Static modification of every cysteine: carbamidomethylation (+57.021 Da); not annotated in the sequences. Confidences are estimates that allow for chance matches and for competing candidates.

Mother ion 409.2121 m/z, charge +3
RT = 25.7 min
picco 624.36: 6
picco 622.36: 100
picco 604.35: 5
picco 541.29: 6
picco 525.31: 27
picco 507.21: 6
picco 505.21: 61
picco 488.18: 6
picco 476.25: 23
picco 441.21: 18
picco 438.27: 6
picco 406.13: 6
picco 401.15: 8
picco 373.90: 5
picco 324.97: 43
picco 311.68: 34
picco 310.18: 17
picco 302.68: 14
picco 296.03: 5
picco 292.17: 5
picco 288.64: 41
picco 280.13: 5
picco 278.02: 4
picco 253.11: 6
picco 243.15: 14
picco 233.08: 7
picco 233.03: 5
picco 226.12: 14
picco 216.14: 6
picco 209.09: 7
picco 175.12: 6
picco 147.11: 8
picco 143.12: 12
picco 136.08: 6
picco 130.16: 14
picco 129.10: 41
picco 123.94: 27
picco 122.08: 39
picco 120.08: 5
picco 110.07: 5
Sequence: NKM(ox)DVPSKYK
Confidence: 0.99
Mods: oxidation on M3 | Theoretical neutral mass: 1224.6173 Da | From protein: Polycomb group RING finger protein 2 (PCGF2, P35227) | Protein positions: 183-192 | Organism: Homo sapiens | Observed mass: 1224.614 Da
Labelled peaks:
622.36,y5
505.21,b4
129.10,y1-18
311.68,y5^2
525.31,y4
476.25,int PSKY
441.21,b4-64
310.18,y2
302.68,y5-18^2
226.12,b2-17
243.15,b2
147.11,y1
136.08,imm(Y)
253.11,b4^2
216.14,int SK
488.18,b4-17
438.27,y3
292.17,y2-18
604.35,y5-18

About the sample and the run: The sample was sourced from Homo sapiens. Digest: trypsin. The fragments were produced by HCD.